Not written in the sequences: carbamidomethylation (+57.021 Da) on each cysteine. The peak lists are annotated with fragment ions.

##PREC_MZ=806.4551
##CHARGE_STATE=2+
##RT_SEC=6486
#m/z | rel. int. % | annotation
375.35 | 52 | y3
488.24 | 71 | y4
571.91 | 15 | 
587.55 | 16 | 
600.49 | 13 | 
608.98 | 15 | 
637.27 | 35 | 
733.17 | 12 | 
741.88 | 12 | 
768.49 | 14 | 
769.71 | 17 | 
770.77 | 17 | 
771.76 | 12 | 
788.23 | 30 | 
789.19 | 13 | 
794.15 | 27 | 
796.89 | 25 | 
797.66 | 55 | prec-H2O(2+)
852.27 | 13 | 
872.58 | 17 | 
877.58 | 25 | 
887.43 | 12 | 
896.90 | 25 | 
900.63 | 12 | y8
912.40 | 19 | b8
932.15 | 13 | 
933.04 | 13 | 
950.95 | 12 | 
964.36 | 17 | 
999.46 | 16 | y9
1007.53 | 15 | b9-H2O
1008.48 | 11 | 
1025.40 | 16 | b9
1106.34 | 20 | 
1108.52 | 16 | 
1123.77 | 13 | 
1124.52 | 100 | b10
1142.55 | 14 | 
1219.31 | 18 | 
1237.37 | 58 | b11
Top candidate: QIEELVEAIVLPMK
Posterior probability: 99%
Runners-up: n/a
Modified residues: none
Chemical formula: C73H126N16O22S
Theoretical neutral mass: 1610.8953 Da
Matched intensity: 45%
Bonds covered: 6 of 13
Protein's organism: Saccharomyces cerevisiae
Precursor neutral mass: 1610.896 Da

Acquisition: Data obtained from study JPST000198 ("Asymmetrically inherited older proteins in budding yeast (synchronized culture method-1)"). Species of origin: Saccharomyces cerevisiae. Alpha-factor G1 arrest, one synchronized cycle with stable isotope amino acid pulse labelling of new proteins, separation of mother and daughter cells, protein fractionation into up to 24 fractions, LC-MS/MS on LTQ Orbitrap. Experimental condition: material: daughter cells; treatment: alpha-factor synchronization; time: one cell cycle after G1 release; fraction: fraction 3. Digestion of the proteins employed trypsin. Instrument: LTQ Orbitrap. Fragment tolerance: 0.5 m/z.